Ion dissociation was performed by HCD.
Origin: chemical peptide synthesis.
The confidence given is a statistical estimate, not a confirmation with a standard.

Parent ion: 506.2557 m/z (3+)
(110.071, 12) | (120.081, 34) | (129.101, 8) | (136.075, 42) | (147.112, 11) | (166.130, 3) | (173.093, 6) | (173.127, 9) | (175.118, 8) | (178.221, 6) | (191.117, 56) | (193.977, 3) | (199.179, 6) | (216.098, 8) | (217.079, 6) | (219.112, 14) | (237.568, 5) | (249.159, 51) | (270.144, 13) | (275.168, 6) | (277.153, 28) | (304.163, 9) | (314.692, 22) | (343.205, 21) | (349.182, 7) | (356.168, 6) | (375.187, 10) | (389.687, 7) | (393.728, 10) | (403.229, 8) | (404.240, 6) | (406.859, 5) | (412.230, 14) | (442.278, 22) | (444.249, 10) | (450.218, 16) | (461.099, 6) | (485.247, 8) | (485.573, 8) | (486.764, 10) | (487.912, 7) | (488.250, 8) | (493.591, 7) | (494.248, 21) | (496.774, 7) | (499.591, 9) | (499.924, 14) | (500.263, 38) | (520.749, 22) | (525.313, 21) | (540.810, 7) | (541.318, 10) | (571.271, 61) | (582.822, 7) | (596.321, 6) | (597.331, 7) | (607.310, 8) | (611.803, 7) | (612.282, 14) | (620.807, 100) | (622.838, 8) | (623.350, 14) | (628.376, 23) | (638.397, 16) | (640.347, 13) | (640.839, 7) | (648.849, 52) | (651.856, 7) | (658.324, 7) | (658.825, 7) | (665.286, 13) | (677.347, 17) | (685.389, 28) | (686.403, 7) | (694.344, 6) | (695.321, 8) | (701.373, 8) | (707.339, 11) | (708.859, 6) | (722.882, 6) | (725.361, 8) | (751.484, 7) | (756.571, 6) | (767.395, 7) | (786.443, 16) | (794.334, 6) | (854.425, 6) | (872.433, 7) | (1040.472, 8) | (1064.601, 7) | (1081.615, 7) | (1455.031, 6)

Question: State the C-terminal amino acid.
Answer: Arginine, written R.

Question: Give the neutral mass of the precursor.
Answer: (m/z − 1.00728) × 3 = 1515.745 Da.

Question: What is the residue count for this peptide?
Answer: Length: 14 residues.

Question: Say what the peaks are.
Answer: 620.81: y12^2, 571.27: y11^2, 249.16: a2, 136.08: Y immonium, 277.15: b2, 442.28: y4, 520.75: y10^2, 677.35: y13^2, 110.07: H immonium, 175.12: y1, 611.80: y12-H2O^2, 767.40: y7, 854.43: y8

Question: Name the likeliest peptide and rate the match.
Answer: YLVTGESGHMPAVR, probability 99%

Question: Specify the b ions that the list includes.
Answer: b2.

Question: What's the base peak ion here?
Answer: Assignment for m/z 620.807: y12^2, i.e. the last 12 residues (VTGESGHMPAVR), charge 2+.